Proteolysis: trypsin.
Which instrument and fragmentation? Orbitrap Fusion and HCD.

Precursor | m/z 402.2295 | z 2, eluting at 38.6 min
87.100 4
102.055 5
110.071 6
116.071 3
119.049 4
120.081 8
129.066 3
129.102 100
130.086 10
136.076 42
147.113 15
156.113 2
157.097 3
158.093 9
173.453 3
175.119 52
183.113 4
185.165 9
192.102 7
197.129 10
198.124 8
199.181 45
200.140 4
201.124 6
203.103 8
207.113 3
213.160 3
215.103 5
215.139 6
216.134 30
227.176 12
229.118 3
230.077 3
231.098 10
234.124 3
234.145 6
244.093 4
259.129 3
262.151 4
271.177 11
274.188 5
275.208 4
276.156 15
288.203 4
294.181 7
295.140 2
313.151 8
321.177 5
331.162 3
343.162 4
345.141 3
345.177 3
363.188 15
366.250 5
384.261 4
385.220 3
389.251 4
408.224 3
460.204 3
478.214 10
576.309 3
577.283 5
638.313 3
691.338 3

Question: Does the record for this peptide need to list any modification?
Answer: Modifications to report: none.

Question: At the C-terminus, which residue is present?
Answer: Glutamate [E].

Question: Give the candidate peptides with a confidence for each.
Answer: ILVDSKE
Probability: 95%

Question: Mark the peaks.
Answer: 199.181 = a2; 363.188 = y3; 276.156 = y2; 227.176 = b2; 231.098 = y4-NH3 2+; 478.214 = y4; 102.055 = imm(E); 577.283 = y5; 259.129 = y2-NH3; 345.177 = y3-H2O; 460.204 = y4-H2O